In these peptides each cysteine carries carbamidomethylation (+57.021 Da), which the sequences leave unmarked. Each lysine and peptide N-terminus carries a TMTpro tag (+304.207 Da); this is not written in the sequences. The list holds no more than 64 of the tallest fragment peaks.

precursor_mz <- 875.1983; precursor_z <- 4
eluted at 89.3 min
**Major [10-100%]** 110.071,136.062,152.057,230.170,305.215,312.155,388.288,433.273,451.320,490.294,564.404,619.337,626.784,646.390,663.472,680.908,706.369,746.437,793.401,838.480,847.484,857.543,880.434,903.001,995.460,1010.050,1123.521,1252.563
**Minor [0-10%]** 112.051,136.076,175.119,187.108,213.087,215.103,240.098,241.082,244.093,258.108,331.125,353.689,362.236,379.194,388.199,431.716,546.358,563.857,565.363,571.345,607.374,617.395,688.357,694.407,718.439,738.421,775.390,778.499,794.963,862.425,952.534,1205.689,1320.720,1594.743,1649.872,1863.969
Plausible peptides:
  GQESSSDQEQVDVESIDFSKENK (0.99)
Precursor error: +0.4 ppm
Intensity explained: 50%
Bond coverage: 21 of 22
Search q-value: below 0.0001
Protein's organism: Homo sapiens
Order not shown by the fragments: Q10-V11
Ion assignments:
* 187.108 = internal VD-CO
* 215.103 = internal VD
* 240.098 = internal QE-H2O
* 244.093 = internal DQ
* 258.108 = internal QE
* 305.215 = tag ion
* 331.125 = internal SDQ
* 362.236 = b1
* 451.320 = y1
* 490.294 = b2
* 563.857 = y4++
* 565.363 = y2
* 607.374 = y5++
* 619.337 = b3
* 680.908 = y6++
* 688.357 = b4-H2O
* 694.407 = y3
* 706.369 = b4
* 738.421 = y7++
* 775.390 = b5-H2O
* 793.401 = b5
* 794.963 = y8++
* 838.480 = y9++
* 862.425 = b6-H2O
* 880.434 = b6
* 903.001 = y10++
* 952.534 = y11++
* 995.460 = b7
* 1010.050 = y12++
* 1123.521 = b8
* 1252.563 = b9

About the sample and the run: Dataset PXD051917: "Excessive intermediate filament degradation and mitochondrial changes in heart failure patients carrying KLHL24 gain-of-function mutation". organism=Homo sapiens. Proteolysis: trypsin. Tandem mass spectra were obtained on Orbitrap Exploris 480 by means of HCD fragmentation.